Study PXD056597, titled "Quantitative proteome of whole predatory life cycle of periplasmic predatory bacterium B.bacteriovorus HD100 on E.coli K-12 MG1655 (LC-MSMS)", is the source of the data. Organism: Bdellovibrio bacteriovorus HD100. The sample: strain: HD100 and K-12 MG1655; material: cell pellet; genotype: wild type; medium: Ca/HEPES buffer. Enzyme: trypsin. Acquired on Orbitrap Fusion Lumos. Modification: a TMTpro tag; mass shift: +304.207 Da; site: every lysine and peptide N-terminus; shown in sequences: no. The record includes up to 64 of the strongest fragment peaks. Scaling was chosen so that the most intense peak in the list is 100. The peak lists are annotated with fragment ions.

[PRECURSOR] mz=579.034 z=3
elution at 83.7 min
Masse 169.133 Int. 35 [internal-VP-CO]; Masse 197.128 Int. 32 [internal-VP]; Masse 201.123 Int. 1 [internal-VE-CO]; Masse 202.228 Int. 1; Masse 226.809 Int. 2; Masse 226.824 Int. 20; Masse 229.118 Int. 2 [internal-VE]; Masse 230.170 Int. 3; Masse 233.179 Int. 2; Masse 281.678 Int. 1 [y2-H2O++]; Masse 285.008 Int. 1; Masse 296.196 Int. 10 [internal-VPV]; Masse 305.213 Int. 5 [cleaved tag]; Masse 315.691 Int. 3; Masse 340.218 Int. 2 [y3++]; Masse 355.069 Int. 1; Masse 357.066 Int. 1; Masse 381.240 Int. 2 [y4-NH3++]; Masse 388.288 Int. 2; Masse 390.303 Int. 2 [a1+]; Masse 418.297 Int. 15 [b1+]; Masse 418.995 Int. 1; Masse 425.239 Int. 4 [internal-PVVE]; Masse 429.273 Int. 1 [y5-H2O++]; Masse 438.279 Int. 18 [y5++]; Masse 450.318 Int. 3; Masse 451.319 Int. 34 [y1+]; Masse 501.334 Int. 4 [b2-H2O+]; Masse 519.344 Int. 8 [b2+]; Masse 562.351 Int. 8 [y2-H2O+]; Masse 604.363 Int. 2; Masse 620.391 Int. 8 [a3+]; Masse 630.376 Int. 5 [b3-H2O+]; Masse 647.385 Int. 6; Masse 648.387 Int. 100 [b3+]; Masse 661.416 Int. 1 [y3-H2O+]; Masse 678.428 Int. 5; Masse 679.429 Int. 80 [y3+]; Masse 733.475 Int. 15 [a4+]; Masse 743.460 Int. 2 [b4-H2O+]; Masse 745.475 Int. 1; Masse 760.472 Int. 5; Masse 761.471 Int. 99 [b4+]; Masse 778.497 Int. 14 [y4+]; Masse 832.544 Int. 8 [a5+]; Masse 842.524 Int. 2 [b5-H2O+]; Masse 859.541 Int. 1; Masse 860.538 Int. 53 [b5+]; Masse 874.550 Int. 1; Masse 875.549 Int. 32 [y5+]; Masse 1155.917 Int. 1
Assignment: LTELVPVVEK (confidence 99%)
Modified residues: only the fixed ones
Elemental formula: C68[13C]14H141N13[15N]4O22
Calculated monoisotopic mass: 1734.0788 Da
Backbone bonds with an ion: 8 of 9
Protein match: Phosphatidylglycerol--prolipoprotein diacylglyceryl transferase (lgt, P60967)
Protein positions: 182-191
Neutral mass: 1734.080 Da